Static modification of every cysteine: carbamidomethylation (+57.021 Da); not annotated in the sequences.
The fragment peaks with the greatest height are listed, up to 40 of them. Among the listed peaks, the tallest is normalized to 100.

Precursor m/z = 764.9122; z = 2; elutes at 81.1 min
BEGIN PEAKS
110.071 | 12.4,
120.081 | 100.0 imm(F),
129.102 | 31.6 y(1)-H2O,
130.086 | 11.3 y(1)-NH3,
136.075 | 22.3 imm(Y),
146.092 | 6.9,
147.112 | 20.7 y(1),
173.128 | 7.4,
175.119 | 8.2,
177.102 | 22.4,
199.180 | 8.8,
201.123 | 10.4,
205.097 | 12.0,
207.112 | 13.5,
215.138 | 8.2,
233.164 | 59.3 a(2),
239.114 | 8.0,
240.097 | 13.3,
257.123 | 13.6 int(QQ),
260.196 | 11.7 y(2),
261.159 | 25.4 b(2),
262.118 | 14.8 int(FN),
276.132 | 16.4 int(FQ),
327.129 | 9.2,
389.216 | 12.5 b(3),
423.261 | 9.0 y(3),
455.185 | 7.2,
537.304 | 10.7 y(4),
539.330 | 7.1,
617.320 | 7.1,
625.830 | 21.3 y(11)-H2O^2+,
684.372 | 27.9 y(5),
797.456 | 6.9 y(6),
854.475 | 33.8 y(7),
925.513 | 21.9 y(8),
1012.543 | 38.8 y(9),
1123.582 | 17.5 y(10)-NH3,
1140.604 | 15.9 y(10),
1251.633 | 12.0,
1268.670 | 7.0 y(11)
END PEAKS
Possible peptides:
1. LFQQSAGIFNYLK, 0.99
PTMs: none
Chemical formula: C73H109N17O19
Calculated monoisotopic mass: 1527.8086 Da
Share of listed intensity explained: 76%
Bonds covered: 11 of 12
Residues whose order the peaks leave open: L1-F2

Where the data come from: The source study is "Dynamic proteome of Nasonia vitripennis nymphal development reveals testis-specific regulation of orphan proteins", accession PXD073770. The sample derives from Nasonia vitripennis. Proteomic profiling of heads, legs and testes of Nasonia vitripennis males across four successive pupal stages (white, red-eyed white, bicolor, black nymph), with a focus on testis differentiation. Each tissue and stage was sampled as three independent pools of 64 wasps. The digest was prepared with trypsin. Instrument of acquisition: Q Exactive HF.